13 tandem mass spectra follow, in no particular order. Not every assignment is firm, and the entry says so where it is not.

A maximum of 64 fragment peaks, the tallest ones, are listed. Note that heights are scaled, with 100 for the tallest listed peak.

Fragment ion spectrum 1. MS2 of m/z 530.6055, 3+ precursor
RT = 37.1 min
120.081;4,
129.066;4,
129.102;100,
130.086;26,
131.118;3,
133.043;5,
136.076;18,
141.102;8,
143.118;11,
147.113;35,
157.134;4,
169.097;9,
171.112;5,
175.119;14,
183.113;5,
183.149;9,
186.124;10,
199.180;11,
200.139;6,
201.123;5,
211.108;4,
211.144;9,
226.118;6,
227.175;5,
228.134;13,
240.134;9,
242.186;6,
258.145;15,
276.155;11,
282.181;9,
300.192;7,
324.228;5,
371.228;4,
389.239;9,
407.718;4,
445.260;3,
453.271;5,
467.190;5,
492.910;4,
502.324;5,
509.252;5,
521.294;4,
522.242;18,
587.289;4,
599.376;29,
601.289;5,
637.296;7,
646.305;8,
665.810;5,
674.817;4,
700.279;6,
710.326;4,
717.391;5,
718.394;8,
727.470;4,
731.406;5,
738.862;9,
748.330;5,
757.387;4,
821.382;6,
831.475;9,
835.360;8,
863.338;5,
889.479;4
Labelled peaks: 147.11 -> y(1) +K, 389.24 -> y(3) +EI, 502.32 -> y(4) +L, 599.38 -> y(5) +P, 300.19 -> y(5)^2+, 727.47 -> y(6) +K, 718.39 -> y(12)^2+, 863.34 -> b(8), 601.29 -> b(11)^2+ +KPL, 665.81 -> b(12)^2+ +E, 129.10 -> y(1)-H2O, 130.09 -> y(1)-NH3, 242.19 -> y(2)-H2O, 371.23 -> y(3)-H2O, 453.27 -> PLEI internal, 120.08 -> immonium F
Rank 1: N[-17.0265]GFMVSPM[+15.9949]KPLEIK
Reliability: 35%
Could also be: N[-17.0265]GFM[+15.9949]VSPMKPLEIK (35%); none of these (30%)

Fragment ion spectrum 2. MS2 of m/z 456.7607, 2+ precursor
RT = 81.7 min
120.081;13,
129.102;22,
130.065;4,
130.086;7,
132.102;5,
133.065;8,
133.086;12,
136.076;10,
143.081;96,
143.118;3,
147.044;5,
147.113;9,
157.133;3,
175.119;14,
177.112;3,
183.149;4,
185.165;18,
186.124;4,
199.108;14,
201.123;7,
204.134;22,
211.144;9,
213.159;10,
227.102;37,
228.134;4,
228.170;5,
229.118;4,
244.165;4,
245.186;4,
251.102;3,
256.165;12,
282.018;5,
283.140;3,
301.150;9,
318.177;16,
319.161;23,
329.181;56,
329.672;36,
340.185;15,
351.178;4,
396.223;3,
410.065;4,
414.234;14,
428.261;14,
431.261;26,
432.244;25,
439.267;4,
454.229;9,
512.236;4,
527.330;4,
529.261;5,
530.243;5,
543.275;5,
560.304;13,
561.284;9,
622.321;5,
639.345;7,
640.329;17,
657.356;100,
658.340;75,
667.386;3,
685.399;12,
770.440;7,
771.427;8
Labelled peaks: 147.11 -> y(1) +K, 204.13 -> y(2) +G, 318.18 -> y(3) +N, 431.26 -> y(4) +L, 560.30 -> y(5) +E, 657.36 -> y(6) +P, 329.18 -> y(6)^2+, 770.44 -> y(7) +I, 143.08 -> b(1) +[+43.0058]-V, 256.17 -> b(2) +I, 129.10 -> y(1)-H2O, 130.09 -> y(1)-NH3, 186.12 -> y(2)-H2O, 301.15 -> y(3)-NH3, 414.23 -> y(4)-NH3, 543.28 -> y(5)-NH3, 639.35 -> y(6)-H2O, 640.33 -> y(6)-NH3, 228.17 -> a(2), 183.15 -> IP-CO internal, 199.11 -> PE-CO internal, 211.14 -> IP internal, 227.10 -> PE internal, 228.13 -> LN internal, 340.19 -> IPE internal, 454.23 -> PELN internal
Rank 1: [+43.0058]-VIPELNGK
Reliability: 85%
Could also be: none of these (15%)
Precursor mass error: -0.9 ppm

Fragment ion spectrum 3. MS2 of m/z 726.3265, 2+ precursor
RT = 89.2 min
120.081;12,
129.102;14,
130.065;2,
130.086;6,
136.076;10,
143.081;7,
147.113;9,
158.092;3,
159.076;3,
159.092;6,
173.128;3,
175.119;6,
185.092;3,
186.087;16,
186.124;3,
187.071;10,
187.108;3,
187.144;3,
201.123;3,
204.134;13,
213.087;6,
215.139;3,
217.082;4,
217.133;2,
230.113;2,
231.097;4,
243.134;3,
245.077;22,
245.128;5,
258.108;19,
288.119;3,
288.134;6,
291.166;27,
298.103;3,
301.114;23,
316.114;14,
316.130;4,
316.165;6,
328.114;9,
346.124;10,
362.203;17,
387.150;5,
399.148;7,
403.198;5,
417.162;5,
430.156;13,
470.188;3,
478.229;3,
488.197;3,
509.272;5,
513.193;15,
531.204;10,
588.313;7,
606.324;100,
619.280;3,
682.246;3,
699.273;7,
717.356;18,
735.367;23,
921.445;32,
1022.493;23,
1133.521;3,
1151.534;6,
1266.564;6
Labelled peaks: 147.11 -> y(1) +K, 204.13 -> y(2) +G, 291.17 -> y(3) +S, 362.20 -> y(4) +A, 509.27 -> y(5) +F, 606.32 -> y(6) +P, 735.37 -> y(7) +E, 921.45 -> y(8) +W, 1022.49 -> y(9) +T, 1151.53 -> y(10) +E, 1266.56 -> y(11) +D, 186.09 -> b(2) +[+43.0058]-AA, 301.11 -> b(3) +D, 430.16 -> b(4) +E, 531.20 -> b(5) +T, 129.10 -> y(1)-H2O, 130.09 -> y(1)-NH3, 186.12 -> y(2)-H2O, 187.11 -> y(2)-NH3, 588.31 -> y(6)-H2O, 717.36 -> y(7)-H2O, 1133.52 -> y(10)-H2O, 513.19 -> b(5)-H2O, 699.27 -> b(6)-H2O, 158.09 -> a(2), 159.08 -> AS internal, 187.07 -> AD internal, 213.09 -> ET-H2O internal, 217.08 -> DE-CO internal, 217.13 -> PF-CO internal, 231.10 -> ET internal, 245.08 -> DE internal, 245.13 -> PF internal, 288.13 -> TW internal, 298.10 -> ADE-H2O internal, 316.11 -> ADE internal, 316.13 -> WE internal, 316.17 -> PFA internal, 328.11 -> DET-H2O internal, 346.12 -> DET internal, 403.20 -> PFAS internal, 417.16 -> ADET internal, 120.08 -> immonium F, 159.09 -> immonium W
Rank 1: [+43.0058]-AADETWEPFASGK
Reliability: 90%
Precursor mass error: +1.4 ppm

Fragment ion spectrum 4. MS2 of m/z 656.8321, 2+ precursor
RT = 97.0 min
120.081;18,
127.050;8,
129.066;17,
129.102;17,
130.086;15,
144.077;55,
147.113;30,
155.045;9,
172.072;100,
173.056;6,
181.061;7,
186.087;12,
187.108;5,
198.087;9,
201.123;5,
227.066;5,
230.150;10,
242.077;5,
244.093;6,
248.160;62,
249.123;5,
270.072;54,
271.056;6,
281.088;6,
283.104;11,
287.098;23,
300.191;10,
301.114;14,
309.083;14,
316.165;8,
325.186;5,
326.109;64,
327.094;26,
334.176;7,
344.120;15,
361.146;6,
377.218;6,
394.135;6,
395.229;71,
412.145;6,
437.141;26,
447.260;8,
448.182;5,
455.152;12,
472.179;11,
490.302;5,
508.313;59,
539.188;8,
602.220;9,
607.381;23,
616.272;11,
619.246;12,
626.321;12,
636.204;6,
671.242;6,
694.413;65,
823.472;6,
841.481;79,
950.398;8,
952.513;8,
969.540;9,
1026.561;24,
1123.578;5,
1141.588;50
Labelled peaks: 147.11 -> y(1) +K, 248.16 -> y(2) +T, 395.23 -> y(3) +F, 508.31 -> y(4) +L, 607.38 -> y(5) +V, 694.41 -> y(6) +S, 841.48 -> y(7) +F, 969.54 -> y(8) +Q, 1026.56 -> y(9) +G, 1141.59 -> y(10) +D, 172.07 -> b(1) +[+43.0058]-Q, 287.10 -> b(2) +D, 344.12 -> b(3) +G, 472.18 -> b(4) +Q, 619.25 -> b(5) +F, 129.10 -> y(1)-H2O, 130.09 -> y(1)-NH3, 230.15 -> y(2)-H2O, 377.22 -> y(3)-H2O, 490.30 -> y(4)-H2O, 823.47 -> y(7)-H2O, 952.51 -> y(8)-NH3, 1123.58 -> y(10)-H2O, 270.07 -> b(2)-NH3, 326.11 -> b(3)-H2O, 327.09 -> b(3)-NH3, 455.15 -> b(4)-NH3, 602.22 -> b(5)-NH3, 144.08 -> a(1), 173.06 -> DG internal, 186.09 -> GQ internal, 187.11 -> SV internal, 249.12 -> FT internal, 300.19 -> SVL internal, 301.11 -> DGQ internal, 316.17 -> FSV-H2O internal, 334.18 -> FSV internal, 447.26 -> FSVL internal, 448.18 -> DGQF internal, 120.08 -> immonium F
Rank 1: [+43.0058]-QDGQFSVLFTK
Reliability: 50%
Could also be: none of these (50%)

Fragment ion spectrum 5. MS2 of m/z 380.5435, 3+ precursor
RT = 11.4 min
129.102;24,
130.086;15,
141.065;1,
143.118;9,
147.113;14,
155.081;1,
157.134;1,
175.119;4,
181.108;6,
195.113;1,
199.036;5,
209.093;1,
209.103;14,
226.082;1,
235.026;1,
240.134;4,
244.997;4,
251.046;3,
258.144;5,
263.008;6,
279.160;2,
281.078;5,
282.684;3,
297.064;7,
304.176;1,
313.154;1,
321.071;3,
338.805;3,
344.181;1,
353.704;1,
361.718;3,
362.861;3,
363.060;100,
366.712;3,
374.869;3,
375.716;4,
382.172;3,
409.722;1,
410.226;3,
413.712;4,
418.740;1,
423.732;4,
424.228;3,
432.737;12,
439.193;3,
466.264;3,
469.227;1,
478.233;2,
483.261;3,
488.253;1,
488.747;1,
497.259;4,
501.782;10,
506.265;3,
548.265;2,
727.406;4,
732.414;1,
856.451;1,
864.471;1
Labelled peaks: 147.11 -> y(1) +K, 548.27 -> y(5), 409.72 -> y(8)^2+ +K[+14.0157]GA, 466.26 -> y(9)^2+ +L, 501.78 -> y(10)^2+ +A, 209.10 -> b(2) +HA, 375.72 -> b(8)^2+, 864.47 -> b(9) +N, 432.74 -> b(9)^2+, 497.26 -> b(10)^2+ +E, 129.10 -> y(1)-H2O, 130.09 -> y(1)-NH3, 258.14 -> y(2)-H2O, 304.18 -> b(3)-H2O, 732.41 -> b(8)-H2O, 366.71 -> b(8)-H2O^2+, 423.73 -> b(9)-H2O^2+, 424.23 -> b(9)-NH3^2+, 488.25 -> b(10)-H2O^2+, 488.75 -> b(10)-NH3^2+, 181.11 -> a(2), 374.87 -> prec-NH3^3+
Rank 1: HALK[+14.0157]GAGTNEK
Reliability: 85%
Could also be: none of these (15%)
Precursor mass error: -0.7 ppm

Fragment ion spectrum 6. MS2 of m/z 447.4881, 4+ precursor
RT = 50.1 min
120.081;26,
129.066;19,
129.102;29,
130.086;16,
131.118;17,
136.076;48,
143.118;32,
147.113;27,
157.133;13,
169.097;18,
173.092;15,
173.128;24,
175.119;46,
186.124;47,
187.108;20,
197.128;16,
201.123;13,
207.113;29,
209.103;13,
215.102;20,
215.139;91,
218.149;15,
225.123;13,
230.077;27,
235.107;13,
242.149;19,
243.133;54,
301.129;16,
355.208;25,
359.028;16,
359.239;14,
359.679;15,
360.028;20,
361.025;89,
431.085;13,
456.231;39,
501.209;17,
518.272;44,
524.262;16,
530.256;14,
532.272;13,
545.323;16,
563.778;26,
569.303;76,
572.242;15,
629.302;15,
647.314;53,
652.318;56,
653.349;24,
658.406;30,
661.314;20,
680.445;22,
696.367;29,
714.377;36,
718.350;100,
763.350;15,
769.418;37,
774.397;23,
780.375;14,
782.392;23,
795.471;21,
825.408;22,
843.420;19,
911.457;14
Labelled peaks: 147.11 -> y(1) +K, 218.15 -> y(2) +A, 355.21 -> y(3) +H, 518.27 -> y(4) +Y, 647.31 -> y(5) +E, 718.35 -> y(6) +A, 359.68 -> y(6)^2+, 243.13 -> b(2) +LE, 129.10 -> y(1)-H2O, 130.09 -> y(1)-NH3, 201.12 -> y(2)-NH3, 629.30 -> y(5)-H2O, 225.12 -> b(2)-H2O, 215.14 -> a(2), 501.21 -> AEYH internal, 136.08 -> immonium Y
Rank 1: LEALK[+14.0157]EGGGSLAEYHAK
Reliability: 20%
Could also be: LEALKE[+14.0157]GGGSLAEYHAK (20%); none of these (60%)

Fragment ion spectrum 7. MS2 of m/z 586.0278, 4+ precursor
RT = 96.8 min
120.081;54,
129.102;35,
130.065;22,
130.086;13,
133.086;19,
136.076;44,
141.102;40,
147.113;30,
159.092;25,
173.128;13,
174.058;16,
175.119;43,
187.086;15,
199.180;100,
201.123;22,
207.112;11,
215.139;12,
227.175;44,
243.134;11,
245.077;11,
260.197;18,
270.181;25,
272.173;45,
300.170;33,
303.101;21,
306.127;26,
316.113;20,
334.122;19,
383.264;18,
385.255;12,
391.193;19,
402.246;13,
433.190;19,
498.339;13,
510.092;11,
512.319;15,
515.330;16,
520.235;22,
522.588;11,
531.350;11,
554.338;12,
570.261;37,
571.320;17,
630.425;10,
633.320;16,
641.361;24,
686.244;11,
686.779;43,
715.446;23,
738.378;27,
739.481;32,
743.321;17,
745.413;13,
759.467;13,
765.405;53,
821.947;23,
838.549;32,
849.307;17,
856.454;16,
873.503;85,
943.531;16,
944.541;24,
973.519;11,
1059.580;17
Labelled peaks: 175.12 -> y(1) +R, 391.19 -> y(3) +SE, 520.24 -> y(4) +E, 633.32 -> y(5) +L, 686.78 -> y(11)^2+, 743.32 -> y(12)^2+ +I, 512.32 -> b(4), 641.36 -> b(5) +E, 856.45 -> b(7) +SQ
Rank 1: IRELESQISELQEDLESER with a potassium ion in place of a proton (+37.956 Da); the site is not settled
Reliability: 40%
Could also be: none of these (60%)

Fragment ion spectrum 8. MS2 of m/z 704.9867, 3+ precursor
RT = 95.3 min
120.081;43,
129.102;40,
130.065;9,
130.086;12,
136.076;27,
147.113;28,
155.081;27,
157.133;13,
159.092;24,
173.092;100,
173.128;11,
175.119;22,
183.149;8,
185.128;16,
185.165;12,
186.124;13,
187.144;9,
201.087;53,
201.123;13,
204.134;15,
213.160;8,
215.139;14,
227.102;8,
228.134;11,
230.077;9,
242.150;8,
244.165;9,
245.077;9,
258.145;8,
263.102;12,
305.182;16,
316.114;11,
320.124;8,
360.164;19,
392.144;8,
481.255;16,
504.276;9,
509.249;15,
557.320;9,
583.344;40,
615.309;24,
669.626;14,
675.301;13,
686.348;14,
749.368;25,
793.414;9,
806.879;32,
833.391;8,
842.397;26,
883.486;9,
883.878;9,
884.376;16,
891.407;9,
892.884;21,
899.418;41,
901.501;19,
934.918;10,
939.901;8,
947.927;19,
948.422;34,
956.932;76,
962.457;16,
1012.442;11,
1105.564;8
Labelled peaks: 147.11 -> y(1) +K, 615.31 -> y(5), 686.35 -> y(6) +A, 962.46 -> y(8) +FE, 806.88 -> y(14)^2+, 842.40 -> y(15)^2+ +A, 899.42 -> y(16)^2+ +N, 956.93 -> y(17)^2+ +D, 201.09 -> b(2) +AE, 316.11 -> b(3) +D, 129.10 -> y(1)-H2O, 130.09 -> y(1)-NH3, 258.15 -> y(2)-H2O, 833.39 -> y(15)-H2O^2+, 947.93 -> y(17)-H2O^2+, 948.42 -> y(17)-NH3^2+, 1012.44 -> y(18)-H2O^2+, 173.09 -> a(2), 157.13 -> LA-CO internal, 185.13 -> LA internal, 185.17 -> LV-CO internal, 187.14 -> TL-CO internal, 213.16 -> LV internal, 215.14 -> TL internal, 230.08 -> DN internal, 245.08 -> ED internal, 120.08 -> immonium F
Rank 1: AEDNADTLALVFEAPNQEK plus a potassium ion in place of a proton (+37.956 Da), site not determined
Reliability: 40%
Could also be: none of these (60%)

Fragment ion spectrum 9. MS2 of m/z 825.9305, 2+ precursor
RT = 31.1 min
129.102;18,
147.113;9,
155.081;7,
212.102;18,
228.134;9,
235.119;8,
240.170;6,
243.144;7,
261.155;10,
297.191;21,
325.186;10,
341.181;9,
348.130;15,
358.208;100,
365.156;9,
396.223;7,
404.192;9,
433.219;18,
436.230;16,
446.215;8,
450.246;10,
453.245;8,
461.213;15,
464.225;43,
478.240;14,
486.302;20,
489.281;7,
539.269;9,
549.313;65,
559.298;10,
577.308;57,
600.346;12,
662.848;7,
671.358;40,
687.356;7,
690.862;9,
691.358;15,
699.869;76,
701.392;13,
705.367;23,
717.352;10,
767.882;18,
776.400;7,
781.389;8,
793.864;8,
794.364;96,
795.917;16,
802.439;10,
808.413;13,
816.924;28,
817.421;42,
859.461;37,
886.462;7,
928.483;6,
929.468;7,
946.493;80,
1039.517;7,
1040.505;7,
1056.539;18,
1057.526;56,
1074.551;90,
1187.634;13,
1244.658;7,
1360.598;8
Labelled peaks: 147.11 -> y(1) +K, 261.16 -> y(2) +N, 358.21 -> y(3) +P, 486.30 -> y(4) +K, 600.35 -> y(5) +N, 701.39 -> y(6) +T, 802.44 -> y(7) +T, 859.46 -> y(8) +G, 946.49 -> y(9) +S, 1074.55 -> y(10) +Q, 1187.63 -> y(11) +I, 1244.66 -> y(12) +G, 671.36 -> y(13)^2+ +P, 699.87 -> y(14)^2+ +G, 776.40 -> y(15)^2+ +H[+15.9949], 464.23 -> b(5), 577.31 -> b(6) +I, 705.37 -> b(7) +Q, 129.10 -> y(1)-H2O, 243.14 -> y(2)-H2O, 341.18 -> y(3)-NH3, 928.48 -> y(9)-H2O, 929.47 -> y(9)-NH3, 1056.54 -> y(10)-H2O, 1057.53 -> y(10)-NH3, 662.85 -> y(13)-NH3^2+, 690.86 -> y(14)-H2O^2+, 691.36 -> y(14)-NH3^2+, 767.88 -> y(15)-NH3^2+, 235.12 -> b(2)-H2O, 446.22 -> b(5)-H2O, 559.30 -> b(6)-H2O, 687.36 -> b(7)-H2O, 436.23 -> a(5), 549.31 -> a(6), 816.92 -> prec-H2O^2+, 817.42 -> prec-NH3^2+, 155.08 -> GP internal, 212.10 -> PN internal, 325.19 -> GPGI internal, 365.16 -> H[+15.9949]GPG internal, 396.22 -> PGIQ internal
Rank 1: VH[+15.9949]GPGIQSGTTNKPNK
Reliability: 90%
Precursor mass error: -1.3 ppm

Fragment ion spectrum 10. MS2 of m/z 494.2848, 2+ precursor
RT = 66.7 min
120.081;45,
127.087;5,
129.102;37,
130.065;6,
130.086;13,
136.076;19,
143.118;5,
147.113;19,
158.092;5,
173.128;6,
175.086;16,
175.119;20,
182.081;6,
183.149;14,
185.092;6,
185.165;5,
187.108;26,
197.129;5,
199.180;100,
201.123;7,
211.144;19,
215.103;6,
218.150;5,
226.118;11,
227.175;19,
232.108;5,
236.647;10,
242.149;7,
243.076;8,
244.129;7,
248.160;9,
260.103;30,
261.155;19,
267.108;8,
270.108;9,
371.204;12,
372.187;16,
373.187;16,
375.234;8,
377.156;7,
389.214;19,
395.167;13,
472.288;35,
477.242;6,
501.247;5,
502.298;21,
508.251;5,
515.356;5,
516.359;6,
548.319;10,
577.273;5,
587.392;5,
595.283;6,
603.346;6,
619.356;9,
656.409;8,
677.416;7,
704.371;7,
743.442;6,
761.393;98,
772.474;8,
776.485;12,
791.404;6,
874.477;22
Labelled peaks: 147.11 -> y(1) +K, 261.16 -> y(2) +N, 389.21 -> y(3) +Q, 502.30 -> y(4) +I, 704.37 -> y(5) +W[+15.9949], 761.39 -> y(6) +G, 874.48 -> y(7) +L, 227.18 -> b(2) +LL, 129.10 -> y(1)-H2O, 130.09 -> y(1)-NH3, 244.13 -> y(2)-NH3, 371.20 -> y(3)-H2O, 372.19 -> y(3)-NH3, 199.18 -> a(2), 373.19 -> LGW[+15.9949] internal, 501.25 -> GW[+15.9949]IQ internal
Rank 1: LLGW[+15.9949]IQNK
Reliability: 90%
Precursor mass error: +0.1 ppm

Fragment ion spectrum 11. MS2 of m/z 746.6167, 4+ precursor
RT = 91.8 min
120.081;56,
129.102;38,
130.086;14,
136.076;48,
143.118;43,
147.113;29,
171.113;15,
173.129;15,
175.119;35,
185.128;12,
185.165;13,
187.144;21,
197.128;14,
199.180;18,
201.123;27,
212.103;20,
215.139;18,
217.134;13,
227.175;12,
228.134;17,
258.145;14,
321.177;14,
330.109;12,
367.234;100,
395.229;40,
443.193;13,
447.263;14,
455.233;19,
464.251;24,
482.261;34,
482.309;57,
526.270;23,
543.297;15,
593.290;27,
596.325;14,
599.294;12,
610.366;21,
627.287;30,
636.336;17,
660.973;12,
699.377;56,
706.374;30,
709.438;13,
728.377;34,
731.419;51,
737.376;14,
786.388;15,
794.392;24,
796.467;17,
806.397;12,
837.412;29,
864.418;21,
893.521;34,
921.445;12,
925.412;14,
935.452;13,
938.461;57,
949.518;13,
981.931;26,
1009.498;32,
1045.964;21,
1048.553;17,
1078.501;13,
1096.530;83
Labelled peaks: 175.12 -> y(1) +R, 482.31 -> y(4) +PPL, 610.37 -> y(5) +Q, 709.44 -> y(6) +V, 796.47 -> y(7) +S, 893.52 -> y(8) +P, 447.26 -> y(8)^2+, 794.39 -> y(15)^2+, 627.29 -> b(6), 925.41 -> b(9) +PNS, 981.93 -> b(19)^2+, 1045.96 -> b(20)^2+ +Q, 599.29 -> a(6), 120.08 -> immonium F
Rank 1: FGGEHVPNSPFQVTALAGDQPSVQPPLR with a potassium ion in place of a proton (+37.956 Da) (unlocalised)
Reliability: 40%
Could also be: none of these (60%)

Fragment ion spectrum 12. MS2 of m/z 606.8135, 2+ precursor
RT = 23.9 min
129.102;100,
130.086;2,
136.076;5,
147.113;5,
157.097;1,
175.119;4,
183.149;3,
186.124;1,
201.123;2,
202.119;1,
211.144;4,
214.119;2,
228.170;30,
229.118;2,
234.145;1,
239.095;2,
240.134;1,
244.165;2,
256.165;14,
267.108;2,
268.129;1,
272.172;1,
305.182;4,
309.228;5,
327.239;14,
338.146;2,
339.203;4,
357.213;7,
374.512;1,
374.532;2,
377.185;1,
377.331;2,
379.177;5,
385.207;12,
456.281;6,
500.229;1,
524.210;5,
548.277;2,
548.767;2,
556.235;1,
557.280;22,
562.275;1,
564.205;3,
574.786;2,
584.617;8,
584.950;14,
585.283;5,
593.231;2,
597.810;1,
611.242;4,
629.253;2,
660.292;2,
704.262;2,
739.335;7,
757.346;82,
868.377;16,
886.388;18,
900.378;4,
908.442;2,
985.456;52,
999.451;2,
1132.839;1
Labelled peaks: 147.11 -> y(1) +K, 234.15 -> y(2) +S, 305.18 -> y(3) +A, 660.29 -> y(6) +SH[+15.9949]D, 757.35 -> y(7) +P, 379.18 -> y(7)^2+, 886.39 -> y(8) +E, 985.46 -> y(9) +V, 557.28 -> y(10)^2+ +K, 228.17 -> b(2) +VK, 327.24 -> b(3) +V, 456.28 -> b(4) +E, 908.44 -> b(8), 129.10 -> y(1)-H2O, 130.09 -> y(1)-NH3, 556.24 -> y(5)-NH3, 739.34 -> y(7)-H2O, 868.38 -> y(8)-H2O, 548.28 -> y(10)-H2O^2+, 548.77 -> y(10)-NH3^2+, 211.14 -> b(2)-NH3, 309.23 -> b(3)-H2O, 597.81 -> prec-H2O^2+, 201.12 -> VE-CO internal, 229.12 -> VE internal, 338.15 -> PSH[+15.9949] internal, 339.20 -> KVE-H2O internal, 357.21 -> KVE internal, 524.21 -> PSH[+15.9949]DA internal, 611.24 -> PSH[+15.9949]DAS internal
Rank 1: VKVEPSH[+15.9949]DASK
Reliability: 70%
Could also be: none of these (30%)

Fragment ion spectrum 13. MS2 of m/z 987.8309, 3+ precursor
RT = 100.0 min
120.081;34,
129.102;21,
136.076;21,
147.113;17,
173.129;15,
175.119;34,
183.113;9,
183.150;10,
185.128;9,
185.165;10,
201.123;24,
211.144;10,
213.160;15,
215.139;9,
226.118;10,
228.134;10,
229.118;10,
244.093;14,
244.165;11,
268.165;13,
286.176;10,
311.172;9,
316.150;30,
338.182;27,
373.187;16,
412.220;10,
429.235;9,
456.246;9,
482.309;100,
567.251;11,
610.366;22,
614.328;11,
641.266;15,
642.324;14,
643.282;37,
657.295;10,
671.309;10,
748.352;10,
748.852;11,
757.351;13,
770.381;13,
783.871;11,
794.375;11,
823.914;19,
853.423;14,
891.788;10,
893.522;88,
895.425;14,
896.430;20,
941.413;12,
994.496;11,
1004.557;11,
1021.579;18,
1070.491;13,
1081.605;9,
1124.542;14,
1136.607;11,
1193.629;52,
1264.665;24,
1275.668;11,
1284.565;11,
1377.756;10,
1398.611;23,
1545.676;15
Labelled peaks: 175.12 -> y(1) +R, 482.31 -> y(4) +PPL, 610.37 -> y(5) +Q, 893.52 -> y(8) +PSV, 1021.58 -> y(9) +Q, 1136.61 -> y(10) +D, 1193.63 -> y(11) +G, 1264.67 -> y(12) +A, 1377.76 -> y(13) +L, 643.28 -> b(6), 941.41 -> b(9) +PNS, 657.30 -> b(12)^2+ +PFQ, 757.35 -> b(14)^2+ +VT, 1004.56 -> y(9)-NH3, 748.35 -> b(14)-H2O^2+, 748.85 -> b(14)-NH3^2+, 783.87 -> b(15)-H2O^2+, 173.13 -> VT-CO internal, 183.11 -> VT-H2O internal, 183.15 -> PL-CO internal, 185.13 -> AL internal, 201.12 -> VT internal, 211.14 -> PL internal, 226.12 -> QP internal, 228.13 -> QV internal, 244.09 -> DQ internal, 268.17 -> TAL-H2O internal, 286.18 -> TAL internal, 311.17 -> VPN internal, 373.19 -> PFQ internal, 412.22 -> QPSV internal, 120.08 -> immonium F
Rank 1: FGGEH[+15.9949]VPNSPFQVTALAGDQPSVQPPLR
Reliability: 35%
Could also be: none of these (65%)

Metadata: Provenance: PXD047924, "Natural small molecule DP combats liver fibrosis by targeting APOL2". The biological material was derived from Homo sapiens. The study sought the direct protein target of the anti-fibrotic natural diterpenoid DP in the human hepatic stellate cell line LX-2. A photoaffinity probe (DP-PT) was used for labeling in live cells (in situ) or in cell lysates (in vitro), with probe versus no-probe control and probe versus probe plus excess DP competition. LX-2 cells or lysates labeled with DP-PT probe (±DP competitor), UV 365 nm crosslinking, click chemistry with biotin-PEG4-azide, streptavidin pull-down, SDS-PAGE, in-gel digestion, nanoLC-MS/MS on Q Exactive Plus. The protein sample was treated with trypsin for digestion. These are HCD spectra.